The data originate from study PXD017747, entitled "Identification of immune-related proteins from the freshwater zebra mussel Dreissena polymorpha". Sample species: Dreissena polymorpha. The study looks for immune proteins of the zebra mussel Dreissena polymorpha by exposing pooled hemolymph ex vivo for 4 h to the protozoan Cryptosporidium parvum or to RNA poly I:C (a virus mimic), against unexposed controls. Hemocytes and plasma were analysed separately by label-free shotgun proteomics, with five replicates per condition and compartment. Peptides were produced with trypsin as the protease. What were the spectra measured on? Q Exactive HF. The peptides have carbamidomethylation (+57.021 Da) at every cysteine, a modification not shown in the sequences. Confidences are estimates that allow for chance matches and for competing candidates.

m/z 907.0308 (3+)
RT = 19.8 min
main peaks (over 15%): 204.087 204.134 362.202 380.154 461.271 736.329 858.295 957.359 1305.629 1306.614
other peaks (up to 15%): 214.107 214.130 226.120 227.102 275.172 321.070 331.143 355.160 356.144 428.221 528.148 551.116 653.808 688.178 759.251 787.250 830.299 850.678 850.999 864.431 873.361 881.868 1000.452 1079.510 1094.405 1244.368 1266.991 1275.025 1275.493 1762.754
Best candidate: AVCCDDHVHCCPENTKCDVSAGK (confidence 0.99)
Modifications: only the fixed ones
Molecular formula: C105H167N35O40S5
Theoretical neutral mass: 2718.0713 Da
Error: -0.3 ppm
Intensity explained: 48%
Backbone bonds with an ion: 12 of 22
Protein match: Granulins domain-containing protein (DPMN_059675, A0A9D4C4F7)
Order not shown by the fragments: A1-C3, C4-H7, P12-E13, N14-T15, C17-D18, G22-K23
Matched peaks:
204.134  y2
227.102  int(PE)
275.172  y3
321.070  int(CC)
331.143  b3
362.202  y4
461.271  y5
528.148  int(CDDH)
736.329  y7
858.295  b7
864.431  y8
873.361  y15-NH3^2
881.868  y15^2
957.359  b8
1079.510  y10
1094.405  b9
1305.629  y12
1762.754  y15